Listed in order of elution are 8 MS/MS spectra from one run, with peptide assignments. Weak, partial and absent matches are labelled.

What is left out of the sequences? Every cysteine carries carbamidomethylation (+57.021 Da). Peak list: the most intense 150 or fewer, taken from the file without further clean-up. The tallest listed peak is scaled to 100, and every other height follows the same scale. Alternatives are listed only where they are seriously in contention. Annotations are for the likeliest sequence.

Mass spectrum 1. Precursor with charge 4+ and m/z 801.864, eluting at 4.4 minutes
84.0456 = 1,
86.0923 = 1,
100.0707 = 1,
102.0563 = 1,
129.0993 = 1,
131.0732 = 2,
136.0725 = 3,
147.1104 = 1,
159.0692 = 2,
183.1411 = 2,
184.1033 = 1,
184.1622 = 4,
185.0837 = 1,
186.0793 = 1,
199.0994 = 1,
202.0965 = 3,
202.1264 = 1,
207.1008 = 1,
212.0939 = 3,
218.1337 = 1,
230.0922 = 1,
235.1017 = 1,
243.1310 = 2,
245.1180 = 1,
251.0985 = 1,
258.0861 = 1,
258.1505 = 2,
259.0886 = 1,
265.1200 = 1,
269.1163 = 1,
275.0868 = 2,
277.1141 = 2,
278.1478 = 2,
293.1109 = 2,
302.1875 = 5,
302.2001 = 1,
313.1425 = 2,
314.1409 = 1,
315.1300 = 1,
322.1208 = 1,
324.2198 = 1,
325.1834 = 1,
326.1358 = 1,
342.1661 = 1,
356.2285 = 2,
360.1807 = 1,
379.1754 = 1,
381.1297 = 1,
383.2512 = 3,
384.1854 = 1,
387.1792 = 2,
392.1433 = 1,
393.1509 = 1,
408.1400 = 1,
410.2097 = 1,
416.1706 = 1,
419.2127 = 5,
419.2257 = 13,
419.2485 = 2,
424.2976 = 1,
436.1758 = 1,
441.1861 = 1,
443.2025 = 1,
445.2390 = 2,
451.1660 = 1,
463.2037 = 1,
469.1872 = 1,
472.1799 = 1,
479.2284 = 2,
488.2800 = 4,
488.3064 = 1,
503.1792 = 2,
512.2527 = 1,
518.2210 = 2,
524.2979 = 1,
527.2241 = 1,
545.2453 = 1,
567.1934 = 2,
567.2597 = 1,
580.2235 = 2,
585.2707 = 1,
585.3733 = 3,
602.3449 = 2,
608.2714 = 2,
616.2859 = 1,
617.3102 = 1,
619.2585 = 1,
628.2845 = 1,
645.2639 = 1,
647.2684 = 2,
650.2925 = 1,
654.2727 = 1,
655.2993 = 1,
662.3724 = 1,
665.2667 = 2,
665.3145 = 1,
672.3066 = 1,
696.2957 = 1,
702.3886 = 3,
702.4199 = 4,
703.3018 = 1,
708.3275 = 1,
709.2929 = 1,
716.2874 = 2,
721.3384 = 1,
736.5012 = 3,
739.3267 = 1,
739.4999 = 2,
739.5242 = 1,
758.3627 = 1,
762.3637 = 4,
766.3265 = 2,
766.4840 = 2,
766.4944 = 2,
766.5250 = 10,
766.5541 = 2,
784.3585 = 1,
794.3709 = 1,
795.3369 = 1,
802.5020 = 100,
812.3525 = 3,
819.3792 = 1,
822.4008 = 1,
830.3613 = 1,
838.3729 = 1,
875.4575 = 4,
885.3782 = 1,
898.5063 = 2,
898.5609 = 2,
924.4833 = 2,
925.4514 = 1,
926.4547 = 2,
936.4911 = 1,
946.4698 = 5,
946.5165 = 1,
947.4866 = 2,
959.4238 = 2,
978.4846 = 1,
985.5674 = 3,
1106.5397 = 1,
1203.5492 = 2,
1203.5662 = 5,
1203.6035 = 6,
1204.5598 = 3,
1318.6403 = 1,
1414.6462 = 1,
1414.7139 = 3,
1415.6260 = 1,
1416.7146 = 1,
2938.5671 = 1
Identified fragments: 147.11 = y1 +K, 278.15 = y2 +M, 602.34 = y5 +NPL, 762.36 = y6 +C, 875.46 = y7 +L, 946.47 = y8 +A, 1203.57 = y10 +PC, 1414.65 = y12 +PN, 758.36 = y13^2+ +T, 822.40 = y14^2+ +Q, 665.27 = b6, 812.35 = b7 +F, 545.25 = y9-NH3^2+, 518.22 = b5-H2O, 647.27 = b6-H2O, 84.05 = imm E-H2O, 102.06 = imm E, 1204.56 = y10 M+1
Best candidate: SAVYDEFISAYEEGQTPNPCALCNPLMK
Chance of being right: 0.90
Molecular formula: C139H210N34O47S3
Theoretical neutral mass: 3203.4250 Da
Species: Helicobacter pylori
Precursor neutral mass: 3203.427 Da

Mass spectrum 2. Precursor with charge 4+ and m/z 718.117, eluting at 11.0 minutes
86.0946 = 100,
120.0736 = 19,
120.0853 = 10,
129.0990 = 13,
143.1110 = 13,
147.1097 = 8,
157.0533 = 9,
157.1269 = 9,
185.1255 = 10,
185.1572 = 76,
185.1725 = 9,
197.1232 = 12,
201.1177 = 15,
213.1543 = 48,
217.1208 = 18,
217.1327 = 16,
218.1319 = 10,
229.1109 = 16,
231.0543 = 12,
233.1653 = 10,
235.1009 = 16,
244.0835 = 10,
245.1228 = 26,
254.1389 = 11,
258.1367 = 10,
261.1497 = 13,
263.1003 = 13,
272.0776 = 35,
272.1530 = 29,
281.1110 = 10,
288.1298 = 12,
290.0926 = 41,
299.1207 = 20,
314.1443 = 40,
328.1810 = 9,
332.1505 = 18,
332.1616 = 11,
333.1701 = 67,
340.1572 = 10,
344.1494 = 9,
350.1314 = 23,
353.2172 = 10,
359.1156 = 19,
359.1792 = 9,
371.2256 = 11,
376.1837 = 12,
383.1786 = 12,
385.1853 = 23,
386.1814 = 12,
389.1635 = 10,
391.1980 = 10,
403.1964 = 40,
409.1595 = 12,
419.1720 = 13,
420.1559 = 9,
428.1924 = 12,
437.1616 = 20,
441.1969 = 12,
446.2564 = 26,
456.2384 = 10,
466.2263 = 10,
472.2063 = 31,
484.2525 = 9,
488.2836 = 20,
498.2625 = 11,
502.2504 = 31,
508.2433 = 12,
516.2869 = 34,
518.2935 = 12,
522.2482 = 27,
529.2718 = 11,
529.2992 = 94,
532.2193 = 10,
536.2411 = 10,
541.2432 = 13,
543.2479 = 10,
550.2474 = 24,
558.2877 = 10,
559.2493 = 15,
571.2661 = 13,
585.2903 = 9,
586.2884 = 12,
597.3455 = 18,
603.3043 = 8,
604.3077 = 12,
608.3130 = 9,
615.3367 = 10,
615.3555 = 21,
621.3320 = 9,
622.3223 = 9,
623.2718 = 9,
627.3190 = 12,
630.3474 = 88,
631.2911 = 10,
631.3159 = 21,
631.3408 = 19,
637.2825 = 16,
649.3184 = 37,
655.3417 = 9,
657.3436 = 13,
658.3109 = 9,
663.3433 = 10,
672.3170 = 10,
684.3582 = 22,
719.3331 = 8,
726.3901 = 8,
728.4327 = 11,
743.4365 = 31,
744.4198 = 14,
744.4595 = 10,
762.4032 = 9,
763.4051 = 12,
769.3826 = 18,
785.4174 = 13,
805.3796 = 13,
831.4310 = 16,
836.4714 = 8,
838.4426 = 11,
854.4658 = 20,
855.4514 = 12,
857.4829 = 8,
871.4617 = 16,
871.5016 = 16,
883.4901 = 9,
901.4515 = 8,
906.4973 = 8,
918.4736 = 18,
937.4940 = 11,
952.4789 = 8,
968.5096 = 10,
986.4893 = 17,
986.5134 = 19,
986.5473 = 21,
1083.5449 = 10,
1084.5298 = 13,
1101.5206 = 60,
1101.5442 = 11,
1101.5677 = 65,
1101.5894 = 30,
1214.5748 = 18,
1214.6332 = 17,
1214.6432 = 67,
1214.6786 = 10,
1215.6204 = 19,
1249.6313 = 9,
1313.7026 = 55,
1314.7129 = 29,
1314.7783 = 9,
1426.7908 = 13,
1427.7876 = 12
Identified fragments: no assignments
Best candidate: none found
Precursor neutral mass: 2868.439 Da

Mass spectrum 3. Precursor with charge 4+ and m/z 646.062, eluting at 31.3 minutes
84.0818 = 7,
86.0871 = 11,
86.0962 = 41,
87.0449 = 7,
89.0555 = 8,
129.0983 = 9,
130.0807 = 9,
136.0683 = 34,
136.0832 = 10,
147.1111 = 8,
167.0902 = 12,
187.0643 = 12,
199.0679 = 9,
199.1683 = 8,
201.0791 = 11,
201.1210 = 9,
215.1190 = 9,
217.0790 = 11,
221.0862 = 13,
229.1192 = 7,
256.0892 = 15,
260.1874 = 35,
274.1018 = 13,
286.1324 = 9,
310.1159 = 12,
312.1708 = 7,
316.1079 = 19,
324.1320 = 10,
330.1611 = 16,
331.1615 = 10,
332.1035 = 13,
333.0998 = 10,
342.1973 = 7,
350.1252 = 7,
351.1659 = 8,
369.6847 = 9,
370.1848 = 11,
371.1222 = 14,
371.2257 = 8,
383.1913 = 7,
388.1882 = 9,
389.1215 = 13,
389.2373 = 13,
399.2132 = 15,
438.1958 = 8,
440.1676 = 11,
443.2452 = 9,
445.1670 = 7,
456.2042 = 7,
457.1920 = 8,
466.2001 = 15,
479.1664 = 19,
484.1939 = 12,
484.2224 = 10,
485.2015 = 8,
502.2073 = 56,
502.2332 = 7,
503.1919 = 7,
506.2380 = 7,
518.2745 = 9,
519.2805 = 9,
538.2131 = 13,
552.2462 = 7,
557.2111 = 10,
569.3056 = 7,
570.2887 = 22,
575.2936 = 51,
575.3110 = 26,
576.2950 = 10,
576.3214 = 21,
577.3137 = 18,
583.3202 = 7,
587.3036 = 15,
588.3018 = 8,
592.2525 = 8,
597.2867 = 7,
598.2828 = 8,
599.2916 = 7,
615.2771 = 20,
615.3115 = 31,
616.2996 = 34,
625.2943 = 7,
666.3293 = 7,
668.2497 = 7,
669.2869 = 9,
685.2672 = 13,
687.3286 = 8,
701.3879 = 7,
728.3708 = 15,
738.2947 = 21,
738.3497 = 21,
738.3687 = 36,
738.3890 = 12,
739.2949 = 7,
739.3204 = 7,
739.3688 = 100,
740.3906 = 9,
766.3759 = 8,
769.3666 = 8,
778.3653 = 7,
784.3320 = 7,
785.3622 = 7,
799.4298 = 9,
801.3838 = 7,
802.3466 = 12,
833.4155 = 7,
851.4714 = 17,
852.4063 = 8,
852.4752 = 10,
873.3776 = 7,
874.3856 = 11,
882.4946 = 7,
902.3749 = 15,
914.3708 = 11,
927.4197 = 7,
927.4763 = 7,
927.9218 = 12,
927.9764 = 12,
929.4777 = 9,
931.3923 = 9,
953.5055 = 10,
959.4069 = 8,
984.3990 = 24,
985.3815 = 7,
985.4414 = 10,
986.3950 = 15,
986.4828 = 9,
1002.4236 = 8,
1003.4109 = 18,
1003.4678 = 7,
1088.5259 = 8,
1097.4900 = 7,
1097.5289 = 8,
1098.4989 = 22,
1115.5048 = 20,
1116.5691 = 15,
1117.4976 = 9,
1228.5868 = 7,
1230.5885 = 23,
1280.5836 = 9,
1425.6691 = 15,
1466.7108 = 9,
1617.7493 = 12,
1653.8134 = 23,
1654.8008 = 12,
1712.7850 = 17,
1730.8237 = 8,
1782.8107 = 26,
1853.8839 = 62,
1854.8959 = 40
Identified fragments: no assignments
Best candidate: none found
Precursor neutral mass: 2580.219 Da

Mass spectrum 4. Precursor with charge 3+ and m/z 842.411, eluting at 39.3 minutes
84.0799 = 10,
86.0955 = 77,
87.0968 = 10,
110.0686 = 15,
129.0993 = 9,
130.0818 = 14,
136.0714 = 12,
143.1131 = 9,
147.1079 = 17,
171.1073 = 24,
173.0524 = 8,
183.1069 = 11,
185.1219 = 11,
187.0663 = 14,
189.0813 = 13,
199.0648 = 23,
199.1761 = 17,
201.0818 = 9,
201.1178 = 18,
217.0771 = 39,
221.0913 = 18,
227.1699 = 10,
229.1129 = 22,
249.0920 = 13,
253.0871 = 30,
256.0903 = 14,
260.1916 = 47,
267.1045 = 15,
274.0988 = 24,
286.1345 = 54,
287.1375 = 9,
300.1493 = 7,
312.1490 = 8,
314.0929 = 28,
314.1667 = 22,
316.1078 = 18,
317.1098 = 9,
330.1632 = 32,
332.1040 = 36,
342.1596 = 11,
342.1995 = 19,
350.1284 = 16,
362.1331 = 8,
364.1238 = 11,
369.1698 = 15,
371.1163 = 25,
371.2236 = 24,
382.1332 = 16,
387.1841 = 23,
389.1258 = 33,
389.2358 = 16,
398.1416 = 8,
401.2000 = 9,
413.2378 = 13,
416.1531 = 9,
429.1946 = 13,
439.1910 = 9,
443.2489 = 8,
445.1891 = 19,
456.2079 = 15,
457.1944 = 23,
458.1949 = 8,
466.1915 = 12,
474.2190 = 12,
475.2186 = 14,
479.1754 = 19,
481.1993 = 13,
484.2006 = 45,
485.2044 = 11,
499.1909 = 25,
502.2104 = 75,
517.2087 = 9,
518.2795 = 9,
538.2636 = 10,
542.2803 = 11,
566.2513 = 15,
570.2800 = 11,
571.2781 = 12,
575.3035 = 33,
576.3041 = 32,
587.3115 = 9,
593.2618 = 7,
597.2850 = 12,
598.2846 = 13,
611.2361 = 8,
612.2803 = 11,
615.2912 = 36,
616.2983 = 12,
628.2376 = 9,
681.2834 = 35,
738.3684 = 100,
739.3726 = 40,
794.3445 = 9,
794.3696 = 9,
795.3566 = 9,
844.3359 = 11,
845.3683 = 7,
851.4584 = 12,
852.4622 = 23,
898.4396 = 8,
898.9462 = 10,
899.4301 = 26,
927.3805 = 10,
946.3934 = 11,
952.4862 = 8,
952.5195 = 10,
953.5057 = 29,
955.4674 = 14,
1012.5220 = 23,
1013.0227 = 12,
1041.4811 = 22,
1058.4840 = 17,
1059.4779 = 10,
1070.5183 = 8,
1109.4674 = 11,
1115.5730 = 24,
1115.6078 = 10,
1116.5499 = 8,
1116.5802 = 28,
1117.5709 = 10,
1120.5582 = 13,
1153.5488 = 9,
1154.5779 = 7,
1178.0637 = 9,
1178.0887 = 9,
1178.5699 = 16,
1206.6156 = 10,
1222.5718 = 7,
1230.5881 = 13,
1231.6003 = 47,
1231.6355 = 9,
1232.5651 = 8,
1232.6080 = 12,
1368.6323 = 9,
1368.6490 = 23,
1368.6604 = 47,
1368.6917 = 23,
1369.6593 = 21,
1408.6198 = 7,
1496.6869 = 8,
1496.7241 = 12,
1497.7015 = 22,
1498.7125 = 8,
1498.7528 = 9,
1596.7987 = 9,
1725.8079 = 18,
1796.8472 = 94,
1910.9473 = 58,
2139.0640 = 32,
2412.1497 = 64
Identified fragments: no assignments
Best candidate: unassigned
Precursor neutral mass: 2524.211 Da
Seems to contain ions of: LGDTDLIAEVEHDYTIYGEELK, charge 3, m/z 841.74; its peaks: 387.18 = b4, 502.21 = b5, 518.28 = y4, 575.30 = y5, 738.37 = y6, 1230.59 = y10, 1496.69 = y12

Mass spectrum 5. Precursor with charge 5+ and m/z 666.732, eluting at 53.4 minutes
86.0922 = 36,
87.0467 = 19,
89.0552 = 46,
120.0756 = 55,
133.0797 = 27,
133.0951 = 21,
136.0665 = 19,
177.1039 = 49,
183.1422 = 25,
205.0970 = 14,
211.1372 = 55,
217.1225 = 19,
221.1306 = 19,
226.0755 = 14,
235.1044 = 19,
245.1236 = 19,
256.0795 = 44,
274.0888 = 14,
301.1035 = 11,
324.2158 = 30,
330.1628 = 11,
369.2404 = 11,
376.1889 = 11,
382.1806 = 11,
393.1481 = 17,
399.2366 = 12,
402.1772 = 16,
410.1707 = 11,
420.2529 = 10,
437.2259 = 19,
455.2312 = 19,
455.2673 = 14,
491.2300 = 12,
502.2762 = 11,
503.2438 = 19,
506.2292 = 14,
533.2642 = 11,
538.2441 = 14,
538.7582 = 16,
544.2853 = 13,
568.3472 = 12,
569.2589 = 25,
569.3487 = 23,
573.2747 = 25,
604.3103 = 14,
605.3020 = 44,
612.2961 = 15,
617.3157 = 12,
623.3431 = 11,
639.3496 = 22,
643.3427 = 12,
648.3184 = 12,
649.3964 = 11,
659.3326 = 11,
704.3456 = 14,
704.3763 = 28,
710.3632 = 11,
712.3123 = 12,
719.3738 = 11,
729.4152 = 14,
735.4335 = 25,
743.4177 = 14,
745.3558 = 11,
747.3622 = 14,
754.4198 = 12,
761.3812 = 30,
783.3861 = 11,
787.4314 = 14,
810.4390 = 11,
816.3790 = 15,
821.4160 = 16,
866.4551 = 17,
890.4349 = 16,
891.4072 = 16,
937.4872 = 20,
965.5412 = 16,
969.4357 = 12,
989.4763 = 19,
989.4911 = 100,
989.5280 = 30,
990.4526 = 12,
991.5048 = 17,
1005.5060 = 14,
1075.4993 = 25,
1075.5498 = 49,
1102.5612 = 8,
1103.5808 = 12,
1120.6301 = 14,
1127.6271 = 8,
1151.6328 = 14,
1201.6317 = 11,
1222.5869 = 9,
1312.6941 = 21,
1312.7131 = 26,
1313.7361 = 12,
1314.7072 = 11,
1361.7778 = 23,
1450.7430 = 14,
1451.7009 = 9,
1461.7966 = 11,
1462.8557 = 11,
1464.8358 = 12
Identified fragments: no assignments
Best candidate: none found
Precursor neutral mass: 3328.624 Da

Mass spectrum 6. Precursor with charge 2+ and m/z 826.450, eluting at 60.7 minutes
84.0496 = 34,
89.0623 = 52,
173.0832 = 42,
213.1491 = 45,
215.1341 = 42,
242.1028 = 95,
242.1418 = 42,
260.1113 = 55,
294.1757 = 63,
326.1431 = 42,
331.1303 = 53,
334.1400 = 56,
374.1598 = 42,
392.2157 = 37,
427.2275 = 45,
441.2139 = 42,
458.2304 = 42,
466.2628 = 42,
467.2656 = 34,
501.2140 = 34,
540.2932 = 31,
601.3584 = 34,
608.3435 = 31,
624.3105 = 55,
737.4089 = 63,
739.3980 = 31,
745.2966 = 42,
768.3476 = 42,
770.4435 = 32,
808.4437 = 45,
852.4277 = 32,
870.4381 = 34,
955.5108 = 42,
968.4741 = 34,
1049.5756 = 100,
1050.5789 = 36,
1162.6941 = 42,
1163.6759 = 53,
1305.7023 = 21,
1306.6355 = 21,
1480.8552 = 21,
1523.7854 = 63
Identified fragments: 294.18 = y2 +FK, 624.31 = y6, 737.41 = y7 +L, 808.44 = y8 +A, 1049.58 = y10 +QL, 1050.58 = y10 M+1
Best candidate: TASMVLQLALGAMAFK
Chance of being right: 0.90
Molecular formula: C74H126N18O20S2
Theoretical neutral mass: 1650.8837 Da
Species: Helicobacter pylori
Precursor neutral mass: 1650.885 Da

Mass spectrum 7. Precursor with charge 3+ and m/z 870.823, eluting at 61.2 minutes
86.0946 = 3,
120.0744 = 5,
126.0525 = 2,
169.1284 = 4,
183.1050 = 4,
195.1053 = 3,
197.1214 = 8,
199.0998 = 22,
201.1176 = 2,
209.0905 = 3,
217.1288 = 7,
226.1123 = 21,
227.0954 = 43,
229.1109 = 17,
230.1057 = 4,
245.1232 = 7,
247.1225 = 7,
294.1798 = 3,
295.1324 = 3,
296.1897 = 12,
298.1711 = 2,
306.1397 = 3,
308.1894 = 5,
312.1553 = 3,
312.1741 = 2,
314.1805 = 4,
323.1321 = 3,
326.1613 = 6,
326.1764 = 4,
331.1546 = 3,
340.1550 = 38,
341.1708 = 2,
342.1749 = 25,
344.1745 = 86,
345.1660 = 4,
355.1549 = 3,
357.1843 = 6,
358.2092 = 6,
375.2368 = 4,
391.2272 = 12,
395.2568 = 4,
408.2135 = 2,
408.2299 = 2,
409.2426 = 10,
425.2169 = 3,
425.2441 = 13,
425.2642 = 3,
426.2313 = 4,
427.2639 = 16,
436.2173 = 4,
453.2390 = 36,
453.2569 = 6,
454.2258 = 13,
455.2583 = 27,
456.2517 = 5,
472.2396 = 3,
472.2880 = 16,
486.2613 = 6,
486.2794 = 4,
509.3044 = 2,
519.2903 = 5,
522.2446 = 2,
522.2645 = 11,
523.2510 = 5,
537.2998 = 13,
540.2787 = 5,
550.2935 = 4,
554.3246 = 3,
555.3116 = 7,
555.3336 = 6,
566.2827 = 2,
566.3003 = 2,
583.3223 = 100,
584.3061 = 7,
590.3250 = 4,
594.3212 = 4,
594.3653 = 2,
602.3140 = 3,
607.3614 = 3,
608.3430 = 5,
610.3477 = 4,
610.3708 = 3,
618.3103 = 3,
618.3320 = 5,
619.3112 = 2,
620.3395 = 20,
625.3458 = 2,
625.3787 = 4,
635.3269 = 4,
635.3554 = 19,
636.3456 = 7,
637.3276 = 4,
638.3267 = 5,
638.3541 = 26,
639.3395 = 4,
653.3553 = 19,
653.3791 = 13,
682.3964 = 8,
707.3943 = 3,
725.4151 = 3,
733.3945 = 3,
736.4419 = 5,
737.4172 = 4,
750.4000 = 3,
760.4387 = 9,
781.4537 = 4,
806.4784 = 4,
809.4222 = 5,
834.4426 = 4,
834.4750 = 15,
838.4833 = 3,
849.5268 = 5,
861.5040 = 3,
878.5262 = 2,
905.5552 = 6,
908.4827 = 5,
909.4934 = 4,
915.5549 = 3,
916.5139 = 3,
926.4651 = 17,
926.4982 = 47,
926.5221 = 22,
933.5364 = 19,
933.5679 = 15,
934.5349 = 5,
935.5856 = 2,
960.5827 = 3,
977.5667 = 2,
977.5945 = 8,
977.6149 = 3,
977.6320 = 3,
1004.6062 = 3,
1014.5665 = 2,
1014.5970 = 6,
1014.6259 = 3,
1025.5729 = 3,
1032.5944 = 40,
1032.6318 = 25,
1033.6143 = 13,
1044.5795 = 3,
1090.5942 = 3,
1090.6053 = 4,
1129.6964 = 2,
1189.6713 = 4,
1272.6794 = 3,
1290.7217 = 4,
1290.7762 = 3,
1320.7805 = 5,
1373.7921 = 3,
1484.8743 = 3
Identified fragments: no assignments
Best candidate: none found
Precursor neutral mass: 2609.447 Da

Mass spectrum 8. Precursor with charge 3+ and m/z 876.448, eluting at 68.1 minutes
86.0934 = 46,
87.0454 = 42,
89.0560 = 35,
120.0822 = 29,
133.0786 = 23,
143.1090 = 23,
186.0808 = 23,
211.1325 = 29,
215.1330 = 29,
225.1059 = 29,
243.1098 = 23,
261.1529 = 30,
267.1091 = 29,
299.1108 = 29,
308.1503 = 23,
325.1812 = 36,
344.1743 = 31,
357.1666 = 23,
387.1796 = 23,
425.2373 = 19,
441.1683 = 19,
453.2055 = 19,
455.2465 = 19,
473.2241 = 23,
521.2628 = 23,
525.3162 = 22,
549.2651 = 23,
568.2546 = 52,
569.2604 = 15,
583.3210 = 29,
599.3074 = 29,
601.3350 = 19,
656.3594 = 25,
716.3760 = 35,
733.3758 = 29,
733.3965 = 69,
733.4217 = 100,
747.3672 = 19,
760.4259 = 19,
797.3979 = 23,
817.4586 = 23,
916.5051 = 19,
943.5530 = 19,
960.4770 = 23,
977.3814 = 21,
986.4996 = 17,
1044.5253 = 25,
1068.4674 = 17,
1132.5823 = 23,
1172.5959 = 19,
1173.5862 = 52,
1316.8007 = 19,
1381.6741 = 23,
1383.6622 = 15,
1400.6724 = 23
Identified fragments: no assignments
Best candidate: no peptide assigned
Precursor neutral mass: 2626.322 Da

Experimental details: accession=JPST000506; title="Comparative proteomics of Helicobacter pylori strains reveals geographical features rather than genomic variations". Sample details: organism: Helicobacter pylori. For digestion, trypsin was used.